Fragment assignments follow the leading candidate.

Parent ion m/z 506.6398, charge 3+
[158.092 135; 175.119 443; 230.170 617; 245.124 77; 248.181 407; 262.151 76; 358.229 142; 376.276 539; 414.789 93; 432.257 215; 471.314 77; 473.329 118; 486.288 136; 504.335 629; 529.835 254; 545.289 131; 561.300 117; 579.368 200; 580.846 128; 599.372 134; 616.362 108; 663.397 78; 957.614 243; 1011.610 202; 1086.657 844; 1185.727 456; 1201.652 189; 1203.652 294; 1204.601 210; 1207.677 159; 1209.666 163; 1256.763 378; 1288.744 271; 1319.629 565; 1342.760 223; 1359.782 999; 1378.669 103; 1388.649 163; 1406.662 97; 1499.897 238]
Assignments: 158.092 (y1-NH3+), 175.119 (y1+), 230.170 (tag ion), 245.124 (y2-NH3+), 262.151 (y2+), 358.229 (b2+), 414.789 (b4++), 432.257 (y4+), 471.314 (b3+), 561.300 (y5+), 580.846 (y8++), 616.362 (y9++), 663.397 (b9-H2O++), 957.614 (b5+), 1086.657 (b6+), 1185.727 (b7+), 1256.763 (b8+)
Call: (tmt)-GALK(tmt)EEVASR (confidence 0.99)
Formula: C60[13C]8H118N16[15N]2O20 | Monoisotopic mass: 1516.8979 Da | Share of listed intensity explained: 40% | Cleavages seen: 9 of 9 | Protein match: Cingulin (CGN, A7YH32) | Residues: 499-508 | Organism: Canis lupus

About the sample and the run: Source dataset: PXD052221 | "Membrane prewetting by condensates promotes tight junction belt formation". Sample species: Canis lupus familiaris. Sample conditions: strain: MDCK-II. Digestion: trypsin. The peptides were measured on Orbitrap Fusion Lumos.